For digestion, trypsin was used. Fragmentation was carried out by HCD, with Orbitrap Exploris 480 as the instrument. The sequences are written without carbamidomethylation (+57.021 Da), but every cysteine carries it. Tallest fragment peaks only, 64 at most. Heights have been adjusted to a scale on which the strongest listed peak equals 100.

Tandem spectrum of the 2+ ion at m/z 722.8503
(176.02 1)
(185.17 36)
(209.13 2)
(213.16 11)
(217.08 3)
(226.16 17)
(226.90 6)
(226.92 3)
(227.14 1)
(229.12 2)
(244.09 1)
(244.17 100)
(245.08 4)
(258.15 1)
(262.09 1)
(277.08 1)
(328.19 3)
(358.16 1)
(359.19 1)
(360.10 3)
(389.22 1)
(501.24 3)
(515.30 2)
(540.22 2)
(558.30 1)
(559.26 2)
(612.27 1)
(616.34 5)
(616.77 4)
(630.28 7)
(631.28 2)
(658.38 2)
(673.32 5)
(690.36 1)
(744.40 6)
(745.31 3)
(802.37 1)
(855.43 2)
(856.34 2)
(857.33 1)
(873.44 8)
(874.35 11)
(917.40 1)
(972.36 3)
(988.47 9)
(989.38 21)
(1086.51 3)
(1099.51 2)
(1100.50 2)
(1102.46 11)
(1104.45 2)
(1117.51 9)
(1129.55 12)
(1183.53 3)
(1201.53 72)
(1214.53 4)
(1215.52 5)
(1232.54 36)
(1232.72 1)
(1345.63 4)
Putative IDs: {"VLN[+0.9840]EDEQTRDPK": "near certain"}
Calculated monoisotopic mass: 1443.6842 Da
Intensity explained: 78%
Cleavages seen: 10 of 11
Observed mass: 1443.686 Da
Stretches of unproven order: P11-K12
Fragment matches: 244.17: y2 | 1201.53: b10 | 1232.54: y10 | 185.17: a2 | 226.16: y2-H2O | 213.16: b2 | 988.47: y8 | 1117.51: y9 | 873.44: y7 | 744.40: y6 | 616.34: y5 | 1215.52: y10-NH3 | 673.32: y11^2+ | 245.08: N[+0.9840]E internal | 616.77: y10^2+ | 1214.53: y10-H2O | 1345.63: y11 | 1086.51: b9 | 360.10: N[+0.9840]ED internal | 217.08: N[+0.9840]E-CO internal | 328.19: b3 | 1183.53: b10-H2O | 501.24: QTRD internal | 515.30: y4 | 229.12: LN[+0.9840] internal | 855.43: y7-H2O | 1099.51: y9-H2O | 559.26: y9^2+ | 1100.50: y9-NH3 | 227.14: y2-NH3 | 358.16: LN[+0.9840]E internal | 359.19: y3